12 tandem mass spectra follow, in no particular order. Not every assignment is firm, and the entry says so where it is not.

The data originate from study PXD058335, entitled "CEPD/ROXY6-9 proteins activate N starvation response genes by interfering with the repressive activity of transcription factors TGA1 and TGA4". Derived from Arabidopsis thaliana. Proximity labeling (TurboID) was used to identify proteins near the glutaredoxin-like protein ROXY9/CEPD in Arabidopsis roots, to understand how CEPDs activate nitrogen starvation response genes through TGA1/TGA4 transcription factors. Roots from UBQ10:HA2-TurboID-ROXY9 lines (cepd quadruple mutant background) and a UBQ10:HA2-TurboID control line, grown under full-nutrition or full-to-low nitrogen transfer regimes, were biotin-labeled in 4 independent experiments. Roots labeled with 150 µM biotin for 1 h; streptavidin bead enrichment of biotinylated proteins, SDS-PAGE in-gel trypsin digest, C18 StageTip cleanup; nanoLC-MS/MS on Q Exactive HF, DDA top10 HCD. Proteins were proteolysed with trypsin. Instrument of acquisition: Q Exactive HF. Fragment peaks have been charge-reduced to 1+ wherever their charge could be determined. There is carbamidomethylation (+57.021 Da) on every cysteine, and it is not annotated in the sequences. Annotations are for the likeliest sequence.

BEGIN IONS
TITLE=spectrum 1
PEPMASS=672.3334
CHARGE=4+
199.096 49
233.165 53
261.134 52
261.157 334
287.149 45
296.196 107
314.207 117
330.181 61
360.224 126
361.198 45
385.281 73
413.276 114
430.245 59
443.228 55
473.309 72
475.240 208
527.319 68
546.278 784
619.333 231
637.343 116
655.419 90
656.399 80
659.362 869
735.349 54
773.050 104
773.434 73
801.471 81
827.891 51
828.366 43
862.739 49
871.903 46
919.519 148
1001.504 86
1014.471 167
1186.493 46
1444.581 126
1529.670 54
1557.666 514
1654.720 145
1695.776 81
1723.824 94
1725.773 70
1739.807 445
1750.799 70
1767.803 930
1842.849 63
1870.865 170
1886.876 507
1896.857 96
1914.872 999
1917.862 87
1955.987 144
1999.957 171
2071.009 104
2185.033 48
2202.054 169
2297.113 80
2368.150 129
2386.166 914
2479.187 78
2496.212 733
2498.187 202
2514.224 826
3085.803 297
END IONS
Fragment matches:
1914.872 b16
1767.803 b15
2386.166 y19
659.362 y5
2514.224 y20
546.278 y4
2496.212 y20-H2O
1557.666 b13
1886.876 a16
1739.807 a15
475.240 y3
2202.054 y17
919.519 y7
1654.720 b14
1955.987 y15
2368.150 y19-H2O
1444.581 b12
2071.009 y16
1896.857 b16-H2O
655.419 internal-PLFILA
2297.113 y18-H2O
330.181 y5(2+)
1529.670 a13
2185.033 y17-NH3
361.198 y2
Rank 1: TAQALMDFNREELPLFILANWR with a calcium ion in place of two protons (+37.947 Da); the site is not settled 0.90

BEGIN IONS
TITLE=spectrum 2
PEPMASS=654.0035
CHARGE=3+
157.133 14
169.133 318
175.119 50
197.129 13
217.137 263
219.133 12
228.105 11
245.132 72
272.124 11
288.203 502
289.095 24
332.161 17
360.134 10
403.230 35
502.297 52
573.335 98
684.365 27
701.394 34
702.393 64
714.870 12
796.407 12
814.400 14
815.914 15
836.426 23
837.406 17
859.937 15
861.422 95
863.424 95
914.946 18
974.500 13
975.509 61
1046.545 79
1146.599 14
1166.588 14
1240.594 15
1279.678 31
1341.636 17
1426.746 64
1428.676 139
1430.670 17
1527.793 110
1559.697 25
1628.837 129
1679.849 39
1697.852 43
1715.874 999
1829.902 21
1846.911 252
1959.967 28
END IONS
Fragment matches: none made
Rank 1: none found

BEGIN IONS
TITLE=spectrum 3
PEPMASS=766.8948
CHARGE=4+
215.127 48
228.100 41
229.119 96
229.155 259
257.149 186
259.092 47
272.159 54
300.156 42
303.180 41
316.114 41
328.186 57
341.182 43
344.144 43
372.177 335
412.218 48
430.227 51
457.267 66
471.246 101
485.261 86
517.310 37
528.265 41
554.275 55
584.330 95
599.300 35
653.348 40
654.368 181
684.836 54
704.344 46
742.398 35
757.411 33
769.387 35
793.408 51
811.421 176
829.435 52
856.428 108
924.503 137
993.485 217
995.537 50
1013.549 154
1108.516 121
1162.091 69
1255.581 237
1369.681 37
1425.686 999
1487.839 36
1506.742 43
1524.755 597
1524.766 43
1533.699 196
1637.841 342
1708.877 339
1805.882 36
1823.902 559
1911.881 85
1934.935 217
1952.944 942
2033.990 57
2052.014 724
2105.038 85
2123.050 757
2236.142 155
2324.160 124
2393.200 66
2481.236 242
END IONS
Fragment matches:
1425.686 y12
1952.944 y17
2123.050 y19
2052.014 y18
1524.755 y13
1823.902 y16
1637.841 y14
1708.877 y15
372.177 b3
229.155 a2
2481.236 y23
1255.581 y10
993.485 y8
1934.935 y17-H2O
257.149 b2
654.368 y5
811.421 b8-H2O
2236.142 y20
1013.549 b10
924.503 b9-H2O
1108.516 y9
856.428 y7
471.246 internal-E[Methyl]DLV
229.119 internal-DL
584.330 b5
485.261 b4
2105.038 y19-H2O
1162.091 y21(2+)
457.267 a4
2393.200 b23-H2O
328.186 internal-DLV
2033.990 y18-H2O
272.159 internal-ASL
684.836 y11(2+)
829.435 b8
995.537 b10-H2O
259.092 internal-E[Methyl]D
704.344 y12-H2O(2+)
344.144 internal-VED
1506.742 y13-H2O
300.156 internal-AVE
316.114 internal-EDA
303.180 y2
653.348 b6-H2O
517.310 y4
1805.882 y16-H2O
742.398 b7
Rank 1: IE[Methyl]DLVSASLAVEDALVGLFDHSDHTLQR 0.85

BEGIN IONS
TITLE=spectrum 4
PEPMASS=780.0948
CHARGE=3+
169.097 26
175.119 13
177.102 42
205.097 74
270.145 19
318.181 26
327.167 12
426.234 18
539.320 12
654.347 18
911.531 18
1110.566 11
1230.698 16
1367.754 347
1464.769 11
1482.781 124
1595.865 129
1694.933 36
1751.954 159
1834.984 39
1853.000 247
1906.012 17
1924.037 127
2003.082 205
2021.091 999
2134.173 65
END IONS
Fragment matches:
2021.091 y19
1367.754 y12
1853.000 y17
2003.082 y19-H2O
1751.954 y16
1595.865 y14
1924.037 y18
1482.781 y13
205.097 b2
2134.173 y20
177.102 a2
1834.984 y17-H2O
169.097 internal-PA
318.181 b3
270.145 internal-PAT
911.531 y9
426.234 internal-PATGV
1906.012 y18-H2O
1230.698 y11
175.119 y1
327.167 internal-PATG
539.320 internal-PATGVL
1464.769 y13-H2O
Rank 1: GFLPATGVLN[Deamidated]HYRPVAVSPSVR 0.98

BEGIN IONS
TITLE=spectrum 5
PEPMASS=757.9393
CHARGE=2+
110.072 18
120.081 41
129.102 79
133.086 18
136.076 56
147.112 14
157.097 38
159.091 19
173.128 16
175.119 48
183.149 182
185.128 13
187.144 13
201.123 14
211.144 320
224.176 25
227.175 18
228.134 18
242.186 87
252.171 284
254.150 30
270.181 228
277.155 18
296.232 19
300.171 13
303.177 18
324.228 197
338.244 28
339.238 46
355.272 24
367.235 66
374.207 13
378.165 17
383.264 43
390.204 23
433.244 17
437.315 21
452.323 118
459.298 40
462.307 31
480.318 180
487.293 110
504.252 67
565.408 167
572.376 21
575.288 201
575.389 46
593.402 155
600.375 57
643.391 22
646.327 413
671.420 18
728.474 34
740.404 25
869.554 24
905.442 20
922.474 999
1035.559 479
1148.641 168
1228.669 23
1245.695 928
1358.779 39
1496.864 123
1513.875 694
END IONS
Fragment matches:
922.474 y9
1245.695 y12
1035.559 y10
646.327 y7
211.144 internal-LP
252.171 b2-H2O
270.181 b2
575.288 y6
324.228 internal-LPL
183.149 internal-LP-CO
480.318 b4
1148.641 y11
565.408 a5
593.402 b5
452.323 a4
487.293 internal-PLIY
242.186 a2
129.102 a1
504.252 y5
367.235 b3
600.375 internal-PLIYL
136.076 Y immonium
175.119 y1
575.389 b5-H2O
339.238 a3
1358.779 y13
157.097 b1
462.307 b4-H2O
869.554 b7
1228.669 y12-NH3
437.315 internal-LPLI
905.442 y9-NH3
277.155 internal-IY
303.177 y3
227.175 internal-LI
185.128 internal-LA
Rank 1: [Formyl]-KLPLIYLAANSGAR 0.55; else K[Formyl]LPLIYLAANSGAR 0.35

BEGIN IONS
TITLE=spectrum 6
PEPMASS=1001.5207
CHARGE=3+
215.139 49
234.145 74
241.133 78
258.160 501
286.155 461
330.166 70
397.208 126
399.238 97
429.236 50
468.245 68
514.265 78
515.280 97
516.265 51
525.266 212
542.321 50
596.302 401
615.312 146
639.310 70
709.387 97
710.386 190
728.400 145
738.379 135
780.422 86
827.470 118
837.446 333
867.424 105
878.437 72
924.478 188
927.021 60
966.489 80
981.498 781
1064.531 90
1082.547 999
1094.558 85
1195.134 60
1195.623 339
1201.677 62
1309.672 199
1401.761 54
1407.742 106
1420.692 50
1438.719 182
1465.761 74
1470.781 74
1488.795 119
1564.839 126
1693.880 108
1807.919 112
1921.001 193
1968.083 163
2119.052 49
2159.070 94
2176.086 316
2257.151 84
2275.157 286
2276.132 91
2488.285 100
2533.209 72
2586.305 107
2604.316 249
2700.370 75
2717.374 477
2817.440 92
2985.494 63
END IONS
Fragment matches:
1082.547 y12
981.498 y11
258.160 a2
2717.374 y28
286.155 b2
596.302 y6
1195.623 y13
837.446 y9
2176.086 y23
2275.157 y24
2604.316 y27
525.266 y5
1309.672 y14
1921.001 b18
710.386 b6-H2O
924.478 y10
1438.719 y15
615.312 b5
728.400 b6
1564.839 b15
397.208 y3
827.470 b7
1807.919 b17
1693.880 b16
2586.305 y27-H2O
399.238 b3
709.387 y7
2159.070 y23-NH3
1064.531 y12-H2O
780.422 y8
2257.151 y24-H2O
514.265 b4
2700.370 y28-NH3
234.145 y2
1465.761 b14
330.166 internal-IDT
468.245 y4
429.236 internal-VIDT
1420.692 y15-H2O
2119.052 y22
215.139 internal-TI
Rank 1: WVIDTIVGKED[Dehydrated]GIGVENLTGSGAIAGAYSK 0.70; else WVIDTIVGKE[Dehydrated]DGIGVENLTGSGAIAGAYSK 0.15

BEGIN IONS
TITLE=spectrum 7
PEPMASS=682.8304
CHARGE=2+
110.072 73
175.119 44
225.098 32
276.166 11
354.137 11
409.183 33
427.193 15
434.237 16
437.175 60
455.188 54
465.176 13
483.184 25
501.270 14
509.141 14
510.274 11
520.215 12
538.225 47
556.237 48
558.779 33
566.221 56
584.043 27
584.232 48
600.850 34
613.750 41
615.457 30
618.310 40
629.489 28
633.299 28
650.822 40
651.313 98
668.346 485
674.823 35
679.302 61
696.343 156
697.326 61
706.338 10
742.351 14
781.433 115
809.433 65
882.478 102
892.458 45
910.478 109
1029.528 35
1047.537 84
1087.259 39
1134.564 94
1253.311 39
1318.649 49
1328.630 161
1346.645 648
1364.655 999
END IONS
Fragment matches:
1364.655 p
668.346 y6
781.433 y7
910.478 y8
651.313 y6-NH3
1134.564 y10
1047.537 y9
110.072 H immonium
679.302 b6-H2O
697.326 b6
437.175 b4-H2O
566.221 b5-H2O
455.188 b4
556.237 a5
584.232 b5
892.458 y8-H2O
175.119 y1
618.310 y11(2+)
1029.528 y9-H2O
558.779 y10-H2O(2+)
434.237 y4
427.193 a4
276.166 y2
Rank 1: ETSHT[Formyl]LPHSATR 0.75; else ETS[Formyl]HTLPHSATR 0.15

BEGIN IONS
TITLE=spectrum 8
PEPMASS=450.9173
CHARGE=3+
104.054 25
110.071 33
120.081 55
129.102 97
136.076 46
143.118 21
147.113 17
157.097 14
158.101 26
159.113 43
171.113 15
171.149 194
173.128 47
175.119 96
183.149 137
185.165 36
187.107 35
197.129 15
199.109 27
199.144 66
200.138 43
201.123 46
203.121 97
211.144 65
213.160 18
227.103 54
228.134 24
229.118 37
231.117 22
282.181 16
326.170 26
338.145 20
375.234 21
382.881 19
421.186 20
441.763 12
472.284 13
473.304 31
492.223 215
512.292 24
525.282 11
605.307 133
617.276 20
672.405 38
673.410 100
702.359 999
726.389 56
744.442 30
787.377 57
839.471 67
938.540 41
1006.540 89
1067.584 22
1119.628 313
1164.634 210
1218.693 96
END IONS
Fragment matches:
1164.634 y10
175.119 y1
839.471 y7
726.389 y6
159.113 a2
938.540 y8
187.107 b2
110.071 H immonium
512.292 y4
1067.584 y9
375.234 y3
Rank 1: VSPEVIAE[Methyl]HTVR 0.90

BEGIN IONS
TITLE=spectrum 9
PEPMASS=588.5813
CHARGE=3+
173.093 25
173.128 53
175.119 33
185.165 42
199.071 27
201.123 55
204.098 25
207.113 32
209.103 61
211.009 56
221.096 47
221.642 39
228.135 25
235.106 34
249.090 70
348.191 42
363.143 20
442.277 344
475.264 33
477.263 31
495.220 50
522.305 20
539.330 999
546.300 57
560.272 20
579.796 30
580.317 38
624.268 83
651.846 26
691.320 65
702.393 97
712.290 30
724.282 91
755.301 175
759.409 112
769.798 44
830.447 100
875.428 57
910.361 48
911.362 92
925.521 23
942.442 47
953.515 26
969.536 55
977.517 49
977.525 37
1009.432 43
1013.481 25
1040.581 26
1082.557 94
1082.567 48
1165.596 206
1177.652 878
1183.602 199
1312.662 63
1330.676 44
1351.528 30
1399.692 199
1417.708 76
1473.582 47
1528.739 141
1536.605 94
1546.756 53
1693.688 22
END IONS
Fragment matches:
755.301 y6
1536.605 y13
724.282 b8
624.268 y5
495.220 y4
910.361 b9
1009.432 b10
1351.528 y11
228.135 b3
Rank 1: AGVNASSDWVMESM[Oxidation]NK + a sodium ion in place of a proton (+21.982 Da) (site open) 0.40

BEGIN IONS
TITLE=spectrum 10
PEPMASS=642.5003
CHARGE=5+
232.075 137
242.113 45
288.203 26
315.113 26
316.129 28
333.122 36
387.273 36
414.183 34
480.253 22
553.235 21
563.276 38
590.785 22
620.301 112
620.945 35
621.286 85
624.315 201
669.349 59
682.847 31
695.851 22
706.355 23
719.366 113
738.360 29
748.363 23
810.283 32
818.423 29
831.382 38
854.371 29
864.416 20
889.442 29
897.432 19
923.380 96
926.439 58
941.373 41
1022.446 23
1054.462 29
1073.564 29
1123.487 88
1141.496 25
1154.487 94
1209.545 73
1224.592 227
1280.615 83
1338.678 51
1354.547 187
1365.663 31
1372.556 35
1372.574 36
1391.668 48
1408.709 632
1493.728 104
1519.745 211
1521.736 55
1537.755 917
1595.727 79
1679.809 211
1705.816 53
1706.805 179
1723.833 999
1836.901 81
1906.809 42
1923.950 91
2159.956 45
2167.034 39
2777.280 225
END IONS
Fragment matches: none made
Rank 1: not identified

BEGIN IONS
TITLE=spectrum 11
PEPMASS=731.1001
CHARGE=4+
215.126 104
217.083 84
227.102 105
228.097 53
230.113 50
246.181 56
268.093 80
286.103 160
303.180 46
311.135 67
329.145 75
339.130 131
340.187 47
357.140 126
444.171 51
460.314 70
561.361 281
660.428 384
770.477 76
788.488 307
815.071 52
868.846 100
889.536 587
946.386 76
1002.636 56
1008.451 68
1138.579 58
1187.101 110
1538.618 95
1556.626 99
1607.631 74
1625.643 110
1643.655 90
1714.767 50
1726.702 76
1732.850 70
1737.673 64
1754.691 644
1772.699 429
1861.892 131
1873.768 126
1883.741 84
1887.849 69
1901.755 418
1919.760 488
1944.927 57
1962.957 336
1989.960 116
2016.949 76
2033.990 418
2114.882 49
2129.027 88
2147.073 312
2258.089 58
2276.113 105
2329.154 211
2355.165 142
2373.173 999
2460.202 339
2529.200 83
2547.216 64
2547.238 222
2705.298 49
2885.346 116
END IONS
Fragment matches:
2373.173 y21
1754.691 b17-H2O
889.536 y8
1919.760 b18
1772.699 b17
1901.755 b18-H2O
2033.990 y18
660.428 y6
2460.202 y22
1962.957 y17
2147.073 y19
788.488 y7
561.361 y5
2547.238 y23
286.103 b3-H2O
2355.165 y21-H2O
1861.892 y16
357.140 b4-H2O
1625.643 b16-H2O
1187.101 y21(2+)
227.102 internal-PE
2276.113 y20
1556.626 b15
1538.618 b15-H2O
1643.655 b16
217.083 b2
770.477 y7-H2O
2016.949 y18-NH3
1732.850 y15
460.314 y4
2258.089 y20-H2O
1944.927 y17-H2O
246.181 y2
444.171 b5-H2O
230.113 internal-TQ
2705.298 y25
340.187 internal-PEL
Rank 1: ESSASSPELATEESISEFLTQVTTLVK, carrying a calcium ion in place of two protons (+37.947 Da) at an undetermined site 0.90

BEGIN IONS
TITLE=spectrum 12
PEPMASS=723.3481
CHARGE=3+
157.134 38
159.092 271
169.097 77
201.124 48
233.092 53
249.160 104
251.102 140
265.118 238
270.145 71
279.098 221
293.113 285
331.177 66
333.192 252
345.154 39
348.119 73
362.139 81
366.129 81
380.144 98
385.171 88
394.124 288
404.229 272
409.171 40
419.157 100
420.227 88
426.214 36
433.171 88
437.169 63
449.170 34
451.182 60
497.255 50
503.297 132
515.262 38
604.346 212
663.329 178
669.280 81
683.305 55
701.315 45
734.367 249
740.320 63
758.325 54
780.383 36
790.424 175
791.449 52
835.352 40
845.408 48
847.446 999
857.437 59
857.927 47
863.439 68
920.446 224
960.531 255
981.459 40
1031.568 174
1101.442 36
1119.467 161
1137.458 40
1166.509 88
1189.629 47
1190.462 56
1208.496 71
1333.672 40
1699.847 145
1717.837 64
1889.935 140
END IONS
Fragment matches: none made
Rank 1: none found